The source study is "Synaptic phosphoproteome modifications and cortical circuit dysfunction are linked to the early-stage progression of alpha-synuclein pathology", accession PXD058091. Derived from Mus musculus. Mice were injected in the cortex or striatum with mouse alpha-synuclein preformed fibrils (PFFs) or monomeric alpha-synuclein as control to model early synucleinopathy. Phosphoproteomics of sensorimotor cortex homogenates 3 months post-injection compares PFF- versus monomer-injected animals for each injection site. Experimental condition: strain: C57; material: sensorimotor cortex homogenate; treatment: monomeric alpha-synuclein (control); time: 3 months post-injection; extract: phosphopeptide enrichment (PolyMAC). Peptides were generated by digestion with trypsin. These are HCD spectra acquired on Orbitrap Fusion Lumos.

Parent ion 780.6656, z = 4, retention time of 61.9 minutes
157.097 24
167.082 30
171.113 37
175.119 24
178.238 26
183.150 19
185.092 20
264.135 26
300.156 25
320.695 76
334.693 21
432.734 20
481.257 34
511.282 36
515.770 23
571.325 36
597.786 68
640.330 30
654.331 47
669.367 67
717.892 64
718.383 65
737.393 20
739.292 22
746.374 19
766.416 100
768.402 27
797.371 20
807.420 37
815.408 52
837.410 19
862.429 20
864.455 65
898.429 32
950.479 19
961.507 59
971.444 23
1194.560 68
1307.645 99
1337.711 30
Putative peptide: EIEVRNASLDLPYEYLRPSLVENSVTI, probability 60%
Assigned peaks:
y9: 961.507
b12: 1337.711
b12++: 669.367
b14++: 815.408
y13-NH3++: 737.393